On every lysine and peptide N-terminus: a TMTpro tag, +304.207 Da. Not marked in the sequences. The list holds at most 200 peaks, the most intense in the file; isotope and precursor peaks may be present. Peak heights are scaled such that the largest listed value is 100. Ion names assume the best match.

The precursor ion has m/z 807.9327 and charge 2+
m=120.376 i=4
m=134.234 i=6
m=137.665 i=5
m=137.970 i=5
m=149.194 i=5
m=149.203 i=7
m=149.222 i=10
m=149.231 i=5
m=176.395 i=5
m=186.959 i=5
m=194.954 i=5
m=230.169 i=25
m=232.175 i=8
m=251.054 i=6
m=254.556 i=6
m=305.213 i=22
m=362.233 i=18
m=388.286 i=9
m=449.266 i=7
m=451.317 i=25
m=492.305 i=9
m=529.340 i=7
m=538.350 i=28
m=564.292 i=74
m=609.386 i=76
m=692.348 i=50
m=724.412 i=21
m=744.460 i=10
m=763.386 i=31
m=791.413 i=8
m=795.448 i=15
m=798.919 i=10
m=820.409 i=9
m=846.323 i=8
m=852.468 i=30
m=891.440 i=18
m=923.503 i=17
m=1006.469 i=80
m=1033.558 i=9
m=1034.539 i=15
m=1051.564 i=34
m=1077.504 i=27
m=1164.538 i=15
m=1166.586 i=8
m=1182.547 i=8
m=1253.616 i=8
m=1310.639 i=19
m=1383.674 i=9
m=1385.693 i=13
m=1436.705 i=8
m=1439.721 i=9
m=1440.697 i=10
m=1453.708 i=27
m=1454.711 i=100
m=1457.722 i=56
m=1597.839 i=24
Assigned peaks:
451.32 y1
538.35 y2
609.39 y3
724.41 y4
795.45 y5
852.47 y6
923.50 y7
1051.56 y8
1166.59 y9
1253.62 y10
362.23 b1
449.27 b2
564.29 b3
692.35 b4
763.39 b5
820.41 b6
891.44 b7
1006.47 b8
1077.50 b9
1164.54 b10
1033.56 y8-H2O
1034.54 y8-NH3
798.92 precursor-H2O++
305.21 cleaved tag
Top hit: GSDQAGADASK (0.99)
Mods: only the fixed ones | Elemental formula: C54[13C]14H113N15[15N]4O25 | Calculated mass: 1613.8506 Da | Error: +0.1 ppm | Share of listed intensity explained: 59% | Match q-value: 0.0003 | Protein match: Band 4.1-like protein 2 (Epb41l2, O70318) | Residues: 14-24 | Organism: Mus musculus | Neutral mass: 1613.851 Da

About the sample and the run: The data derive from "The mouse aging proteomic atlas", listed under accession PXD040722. The sample material stems from Mus musculus. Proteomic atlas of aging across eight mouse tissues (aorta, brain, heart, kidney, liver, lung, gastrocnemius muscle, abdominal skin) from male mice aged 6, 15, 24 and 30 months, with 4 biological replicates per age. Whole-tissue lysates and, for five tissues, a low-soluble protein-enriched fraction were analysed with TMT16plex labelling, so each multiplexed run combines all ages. Conditions of this sample: strain: C57BL/6J; genotype: wild type; mixed in run: ages 6, 15, 24 and 30 months. Proteolysis was carried out with trypsin. These spectra were measured on Orbitrap Fusion Lumos.